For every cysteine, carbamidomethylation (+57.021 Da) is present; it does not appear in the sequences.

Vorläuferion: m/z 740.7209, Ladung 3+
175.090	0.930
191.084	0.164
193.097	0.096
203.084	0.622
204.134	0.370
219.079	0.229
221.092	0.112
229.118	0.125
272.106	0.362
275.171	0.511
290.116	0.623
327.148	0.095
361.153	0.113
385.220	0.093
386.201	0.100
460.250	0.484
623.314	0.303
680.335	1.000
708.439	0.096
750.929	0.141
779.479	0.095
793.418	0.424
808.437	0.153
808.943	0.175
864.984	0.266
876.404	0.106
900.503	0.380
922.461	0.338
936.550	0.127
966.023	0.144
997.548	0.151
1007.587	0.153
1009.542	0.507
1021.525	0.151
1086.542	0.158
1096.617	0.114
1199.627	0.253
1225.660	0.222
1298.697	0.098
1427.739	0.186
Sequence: AMSMAIDRPLLVEIGYGQAGK, probability 99%
Molecular formula: C97H162N26O29S2
Theoretical neutral mass: 2219.1442 Da
Precursor mass error: -1.5 ppm
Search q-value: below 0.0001
Source protein: Peptide/opine/nickel uptake family ABC transporter, periplasmic substrate-binding protein (SPO2814, Q5LPN4)
Residues: 328-348
Organism: Ruegeria pomeroyi
Precursor neutral mass: 2219.141 Da
Stretches of unproven order: A1-M2, P9-L10, G17-Q18, G20-K21
Identified fragments:
ion	m/z
a2	175.090
MS-CO internal	191.084
GY-CO internal	193.097
b2	203.084
y2	204.134
MS internal	219.079
GY internal	221.092
ID internal	229.118
b3-H2O	272.106
y3	275.171
b3	290.116
y4-H2O	385.220
y4-NH3	386.201
y5	460.250
y6	623.314
y7	680.335
y14(2+)	750.929
y8	793.418
y15(2+)	808.437
y15(2+) iso1	808.943
y16(2+)	864.984
b8	876.404
y17(2+)	900.503
y9	922.461
y18(2+)	966.023
y19(2+)	1009.542
y10	1021.525
b10	1086.542
b11	1199.627
b12	1298.697
b13	1427.739

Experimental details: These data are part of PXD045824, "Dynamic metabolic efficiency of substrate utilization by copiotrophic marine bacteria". Species in the dataset: Alteromonas macleodii and Ruegeria pomeroyi DSS-3. Sample conditions: strain: DSS-3; material: cells; medium: acetate. enzyme=trypsin. The spectra were recorded on Orbitrap Fusion.